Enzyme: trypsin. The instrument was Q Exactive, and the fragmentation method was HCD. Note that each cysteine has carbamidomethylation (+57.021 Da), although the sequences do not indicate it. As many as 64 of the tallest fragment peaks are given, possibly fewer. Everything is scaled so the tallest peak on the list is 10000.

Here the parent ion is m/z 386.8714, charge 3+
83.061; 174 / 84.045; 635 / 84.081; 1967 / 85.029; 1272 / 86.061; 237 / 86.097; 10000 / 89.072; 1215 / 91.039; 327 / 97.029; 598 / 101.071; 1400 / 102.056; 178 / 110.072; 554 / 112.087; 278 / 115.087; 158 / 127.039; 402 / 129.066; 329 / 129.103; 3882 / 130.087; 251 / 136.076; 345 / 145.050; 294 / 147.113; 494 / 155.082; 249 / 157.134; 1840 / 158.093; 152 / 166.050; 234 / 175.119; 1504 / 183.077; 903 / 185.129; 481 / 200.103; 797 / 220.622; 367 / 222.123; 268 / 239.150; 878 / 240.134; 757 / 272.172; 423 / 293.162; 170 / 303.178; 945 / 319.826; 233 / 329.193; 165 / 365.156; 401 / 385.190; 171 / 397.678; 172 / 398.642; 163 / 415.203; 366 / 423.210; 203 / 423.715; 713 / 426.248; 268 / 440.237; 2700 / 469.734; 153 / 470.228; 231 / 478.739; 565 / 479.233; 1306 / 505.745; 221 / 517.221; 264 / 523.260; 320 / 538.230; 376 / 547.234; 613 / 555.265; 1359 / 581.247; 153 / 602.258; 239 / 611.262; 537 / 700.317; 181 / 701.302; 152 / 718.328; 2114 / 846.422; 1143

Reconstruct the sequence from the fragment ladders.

Since the precursor at m/z 386.8714 has charge 3+, its neutral mass is 1157.592 Da.

y series | from C-terminus | start H2O + H+ (19.018):
y1 175.119: +156.101 = R
y2 303.178: +128.059 = Q
y3 440.237: +137.059 = H
y4 555.265: +115.028 = D
y5 718.328: +163.063 = Y
y6 846.422: +128.094 = K
Intact peptide (MH+) less the final y ion: 312.18 = a stretch that the mass alone does not identify

Together the steps give [312.18]KYDHQR, with each open stretch written as its mass.

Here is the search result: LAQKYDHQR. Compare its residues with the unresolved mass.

The gap of 312.18 is LAQ, calculated 312.180.
The peptide's calculated mass is 1157.594 Da.

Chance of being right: 0.99
Peak assignments:
86.097 immonium L/I
440.237 y3
718.328 y5
84.081 immonium K-NH3
157.134 a2
175.119 y1
101.071 immonium Q
555.265 y4
479.233 y7-NH3(2+)
846.422 y6
303.178 y2
200.103 int. AQ
423.715 y6(2+)
84.045 immonium Q-NH3
478.739 y7-H2O(2+)
110.072 immonium H
185.129 b2
220.622 y3(2+)
415.203 y6-NH3(2+)
136.076 immonium Y
523.260 y8(2+)
112.087 immonium R-NH3
423.210 y3-NH3
700.317 y5-H2O
158.093 y1-NH3
701.302 y5-NH3